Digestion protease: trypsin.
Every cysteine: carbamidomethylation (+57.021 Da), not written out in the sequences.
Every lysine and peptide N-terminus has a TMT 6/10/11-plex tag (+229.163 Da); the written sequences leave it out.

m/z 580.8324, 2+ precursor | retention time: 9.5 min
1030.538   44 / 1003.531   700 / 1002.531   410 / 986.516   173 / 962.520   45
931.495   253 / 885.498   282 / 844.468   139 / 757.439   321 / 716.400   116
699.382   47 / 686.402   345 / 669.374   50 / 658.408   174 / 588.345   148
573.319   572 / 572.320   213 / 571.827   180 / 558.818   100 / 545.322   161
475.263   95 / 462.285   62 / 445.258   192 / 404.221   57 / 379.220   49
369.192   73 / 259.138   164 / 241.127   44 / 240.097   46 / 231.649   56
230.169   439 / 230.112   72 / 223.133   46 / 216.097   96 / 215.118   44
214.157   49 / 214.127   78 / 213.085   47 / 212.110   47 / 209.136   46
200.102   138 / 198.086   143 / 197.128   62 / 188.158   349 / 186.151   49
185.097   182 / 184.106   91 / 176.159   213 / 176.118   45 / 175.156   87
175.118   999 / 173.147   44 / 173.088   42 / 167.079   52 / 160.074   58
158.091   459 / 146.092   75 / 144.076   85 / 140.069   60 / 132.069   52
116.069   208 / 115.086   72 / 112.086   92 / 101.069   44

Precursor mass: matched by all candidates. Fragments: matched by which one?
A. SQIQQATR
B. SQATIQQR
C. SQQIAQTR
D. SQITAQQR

C, peptide SQQIAQTR. Matching the b and y ions to the spectrum gives 7 for A, 4 for B, 11 for C and 4 for D.

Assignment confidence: 99%
Labelled peaks:
imm. R-NH3	112.086
y1-NH3	158.091
y1	175.118
internal-AQ	200.102
internal-QT	230.112
tag ion	230.169
y2-NH3	259.138
y3	404.221
b2	445.258
y4	475.263
a3	545.322
precursor-H2O^2	571.827
precursor-NH3^2	572.320
b3	573.319
y5	588.345
a4	658.408
b4-NH3	669.374
b4	686.402
y6-NH3	699.382
y6	716.400
b5	757.439
y7	844.468
b6	885.498